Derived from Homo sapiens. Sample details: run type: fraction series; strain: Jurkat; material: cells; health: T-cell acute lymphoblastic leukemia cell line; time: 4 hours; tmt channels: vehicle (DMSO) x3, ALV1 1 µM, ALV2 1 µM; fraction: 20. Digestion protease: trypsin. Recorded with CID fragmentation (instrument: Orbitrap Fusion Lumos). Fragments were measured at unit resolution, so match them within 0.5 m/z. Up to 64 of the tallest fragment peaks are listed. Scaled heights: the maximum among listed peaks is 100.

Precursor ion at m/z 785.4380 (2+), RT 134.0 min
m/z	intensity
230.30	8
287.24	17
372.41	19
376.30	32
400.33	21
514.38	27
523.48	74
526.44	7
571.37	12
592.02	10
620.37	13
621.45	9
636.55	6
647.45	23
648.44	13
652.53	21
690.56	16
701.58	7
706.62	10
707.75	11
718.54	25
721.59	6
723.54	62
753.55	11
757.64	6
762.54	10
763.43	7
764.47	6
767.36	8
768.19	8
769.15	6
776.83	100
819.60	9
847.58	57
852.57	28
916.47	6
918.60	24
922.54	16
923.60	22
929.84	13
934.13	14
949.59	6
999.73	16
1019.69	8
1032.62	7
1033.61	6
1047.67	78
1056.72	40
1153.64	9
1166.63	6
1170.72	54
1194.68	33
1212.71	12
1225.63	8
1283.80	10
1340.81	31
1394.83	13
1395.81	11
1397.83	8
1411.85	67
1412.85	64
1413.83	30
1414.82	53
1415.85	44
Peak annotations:
y_1	376.30
y_2	523.48
y_3	652.53
y_4	723.54
y_5	852.57
y_6	999.73
y_7	1056.72
y_8	1170.72
y_9	1283.80
b_1	287.24
b_2	400.33
b_3	514.38
b_4	571.37
b_5	718.54
b_6	847.58
b_7	918.60
b_8	1047.67
b_9	1194.68
y_8-NH3	1153.64
b_5-NH3	701.58
a_2	372.41
a_5	690.56
a_6	819.60
a_8	1019.69
a_9	1166.63
prec-H2O++	776.83
Peptide call: (tmt)-GINGFEAEFK(tmt) - 0.99
PTMs: a TMT 6/10/11-plex tag on the N-terminus and a TMT 6/10/11-plex tag on K10; Calculated monoisotopic mass: 1568.8604 Da; Intensity explained: 57%; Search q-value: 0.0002; Residues the ladder does not order: none